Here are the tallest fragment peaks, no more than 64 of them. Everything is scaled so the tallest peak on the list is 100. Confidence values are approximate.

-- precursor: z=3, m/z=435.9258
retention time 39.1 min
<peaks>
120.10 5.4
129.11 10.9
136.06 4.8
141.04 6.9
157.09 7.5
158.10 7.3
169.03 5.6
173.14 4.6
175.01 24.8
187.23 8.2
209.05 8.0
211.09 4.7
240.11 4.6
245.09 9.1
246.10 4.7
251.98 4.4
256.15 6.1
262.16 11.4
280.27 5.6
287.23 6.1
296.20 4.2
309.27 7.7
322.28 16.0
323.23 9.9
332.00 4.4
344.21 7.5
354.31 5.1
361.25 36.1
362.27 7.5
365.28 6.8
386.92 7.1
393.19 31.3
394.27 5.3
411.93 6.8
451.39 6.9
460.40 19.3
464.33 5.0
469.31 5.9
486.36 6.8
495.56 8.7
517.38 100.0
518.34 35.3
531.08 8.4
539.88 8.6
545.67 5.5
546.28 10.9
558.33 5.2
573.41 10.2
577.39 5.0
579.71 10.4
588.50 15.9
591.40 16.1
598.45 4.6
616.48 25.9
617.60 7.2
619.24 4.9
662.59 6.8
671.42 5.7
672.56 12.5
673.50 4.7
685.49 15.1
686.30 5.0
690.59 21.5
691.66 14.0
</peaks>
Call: LAHAPTVVGVVSR, 0.99
Mods: none; Formula: C58H100N18O16; Precursor error: -0.7 ppm; Bonds covered: 8 of 12; Observed mass: 1304.756 Da
Ions assigned:
<peaks>
120.10 5.4 unknown
129.11 10.9 unknown
136.06 4.8 unknown
141.04 6.9 unknown
157.09 7.5 unknown
158.10 7.3 unknown
169.03 5.6 unknown
173.14 4.6 unknown
175.01 24.8 unknown
187.23 8.2 unknown
209.05 8.0 unknown
211.09 4.7 unknown
240.11 4.6 unknown
245.09 9.1 unknown
246.10 4.7 unknown
251.98 4.4 unknown
256.15 6.1 unknown
262.16 11.4 y2
280.27 5.6 unknown
287.23 6.1 unknown
296.20 4.2 b6^2+
309.27 7.7 unknown
322.28 16.0 b3
323.23 9.9 unknown
332.00 4.4 unknown
344.21 7.5 unknown
354.31 5.1 unknown
361.25 36.1 y3
362.27 7.5 y3 M+1
365.28 6.8 unknown
386.92 7.1 unknown
393.19 31.3 b4
394.27 5.3 b4 M+1
411.93 6.8 unknown
451.39 6.9 unknown
460.40 19.3 y4
464.33 5.0 unknown
469.31 5.9 unknown
486.36 6.8 unknown
495.56 8.7 unknown
517.38 100.0 y5
518.34 35.3 y5 M+1
531.08 8.4 unknown
539.88 8.6 unknown
545.67 5.5 unknown
546.28 10.9 unknown
558.33 5.2 unknown
573.41 10.2 b6-H2O
577.39 5.0 unknown
579.71 10.4 unknown
588.50 15.9 unknown
591.40 16.1 b6
598.45 4.6 unknown
616.48 25.9 y6
617.60 7.2 y6 M+1
619.24 4.9 unknown
662.59 6.8 unknown
671.42 5.7 unknown
672.56 12.5 unknown
673.50 4.7 unknown
685.49 15.1 unknown
686.30 5.0 unknown
690.59 21.5 b7
691.66 14.0 unknown
</peaks>

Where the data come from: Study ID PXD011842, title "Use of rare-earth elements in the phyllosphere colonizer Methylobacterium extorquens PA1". This one is from Methylorubrum extorquens PA1. Recorded for this sample: strain: PA1; material: bacterial cells. Protease for the digest: trypsin. The instrument was Orbitrap Fusion, and the fragmentation method was HCD. Fragment tolerance: 0.5 m/z.